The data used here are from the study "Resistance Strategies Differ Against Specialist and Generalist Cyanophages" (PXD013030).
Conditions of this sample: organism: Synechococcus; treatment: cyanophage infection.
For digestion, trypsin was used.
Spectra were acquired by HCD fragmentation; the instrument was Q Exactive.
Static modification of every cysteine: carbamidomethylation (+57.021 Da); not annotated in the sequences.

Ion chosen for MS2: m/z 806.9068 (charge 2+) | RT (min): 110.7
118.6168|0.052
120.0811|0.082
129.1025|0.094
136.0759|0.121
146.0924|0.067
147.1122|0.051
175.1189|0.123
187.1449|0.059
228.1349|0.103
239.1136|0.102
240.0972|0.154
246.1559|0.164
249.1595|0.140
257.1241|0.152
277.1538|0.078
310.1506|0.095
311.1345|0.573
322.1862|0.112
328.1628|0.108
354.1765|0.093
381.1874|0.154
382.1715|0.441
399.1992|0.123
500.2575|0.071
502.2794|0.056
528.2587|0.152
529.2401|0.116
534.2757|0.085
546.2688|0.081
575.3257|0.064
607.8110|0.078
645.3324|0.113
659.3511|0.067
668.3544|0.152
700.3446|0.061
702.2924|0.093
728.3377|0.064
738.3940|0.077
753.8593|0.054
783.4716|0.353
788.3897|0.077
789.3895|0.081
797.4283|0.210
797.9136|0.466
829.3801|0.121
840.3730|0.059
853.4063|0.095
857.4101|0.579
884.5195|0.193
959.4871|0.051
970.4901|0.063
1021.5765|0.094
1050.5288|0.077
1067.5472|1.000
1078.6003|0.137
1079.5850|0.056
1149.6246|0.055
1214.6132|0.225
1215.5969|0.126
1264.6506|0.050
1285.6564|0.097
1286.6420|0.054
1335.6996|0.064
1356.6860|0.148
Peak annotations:
- imm(F), 120.0811
- y1-H2O, 129.1025
- y1, 147.1122
- b2-H2O, 239.1136
- b2-NH3, 240.0972
- b2, 257.1241
- b3-H2O, 310.1506
- b3-NH3, 311.1345
- b3, 328.1628
- b4-H2O, 381.1874
- b4-NH3, 382.1715
- b4, 399.1992
- b5-H2O, 528.2587
- b5-NH3, 529.2401
- y9 2+, 534.2757
- b5, 546.2688
- y10 2+, 607.8110
- y5, 645.3324
- b7-H2O, 738.3940
- precursor-H2O 2+, 797.9136
- y7-NH3, 840.3730
- y7, 857.4101
- y8, 970.4901
- y9-NH3, 1050.5288
- y9, 1067.5472
- y10, 1214.6132
- y11, 1285.6564
- y12, 1356.6860
What it could be:
* QQAAFPLPDQQQNK 0.99
PTMs: none
Monoisotopic mass: 1611.8005 Da
Matched intensity: 61%
Backbone bonds with an ion: 8 of 13
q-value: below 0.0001
Precursor neutral mass: 1611.799 Da
Likely also present: YLADAGHTPIVVEAR [z=2] - y1 175.1189, y2 246.1559, b2 277.1538, b7 728.3377, y7 783.4716, b8 829.3801, y8 884.5195, y9 1021.5765, y10 1078.6003, y13 1335.6996